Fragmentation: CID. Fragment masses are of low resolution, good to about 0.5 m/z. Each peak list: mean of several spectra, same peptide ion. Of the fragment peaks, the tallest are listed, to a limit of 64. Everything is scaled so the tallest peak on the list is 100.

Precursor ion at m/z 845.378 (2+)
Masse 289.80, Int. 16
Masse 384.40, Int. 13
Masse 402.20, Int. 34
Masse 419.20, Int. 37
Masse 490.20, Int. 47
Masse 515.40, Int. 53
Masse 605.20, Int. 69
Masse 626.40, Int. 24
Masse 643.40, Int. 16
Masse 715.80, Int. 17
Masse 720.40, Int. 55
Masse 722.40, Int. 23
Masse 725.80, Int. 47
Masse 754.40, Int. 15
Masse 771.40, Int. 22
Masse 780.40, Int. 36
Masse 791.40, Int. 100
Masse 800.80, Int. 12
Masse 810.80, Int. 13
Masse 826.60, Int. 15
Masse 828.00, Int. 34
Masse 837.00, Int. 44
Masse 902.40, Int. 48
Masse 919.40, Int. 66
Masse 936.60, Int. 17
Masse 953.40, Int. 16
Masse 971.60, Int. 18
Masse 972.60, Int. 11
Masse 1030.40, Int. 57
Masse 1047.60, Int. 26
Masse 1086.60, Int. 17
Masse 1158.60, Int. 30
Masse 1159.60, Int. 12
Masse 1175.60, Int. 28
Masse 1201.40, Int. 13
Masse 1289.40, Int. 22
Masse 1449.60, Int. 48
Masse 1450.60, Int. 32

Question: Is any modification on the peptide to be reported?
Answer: Yes, the following: carbamidomethylation on C3.

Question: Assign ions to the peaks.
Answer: 419.20 = y3 +EDR, 490.20 = y4 +A, 605.20 = y5 +D, 720.40 = y6 +D, 791.40 = y7 +A, 919.40 = y8 +Q, 1047.60 = y9 +Q, 1175.60 = y10 +Q, 402.20 = b3 +IQC(+57.02), 515.40 = b4 +L, 643.40 = b5 +Q, 771.40 = b6 +Q, 715.80 = y12-H2O^2+, 384.40 = b3-H2O, 626.40 = b5-NH3, 754.40 = b6-NH3, 953.40 = b8-NH3

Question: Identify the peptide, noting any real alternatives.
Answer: IQC(+57.02)LQQQADDAEDR, probability 0.99

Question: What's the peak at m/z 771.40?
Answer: The ion at m/z 771.40 is b6, corresponding to the first 6 residues (IQCLQQ), charge 1+.

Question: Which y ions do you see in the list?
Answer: y3, y4, y5, y6, y7, y8, y9 and y10.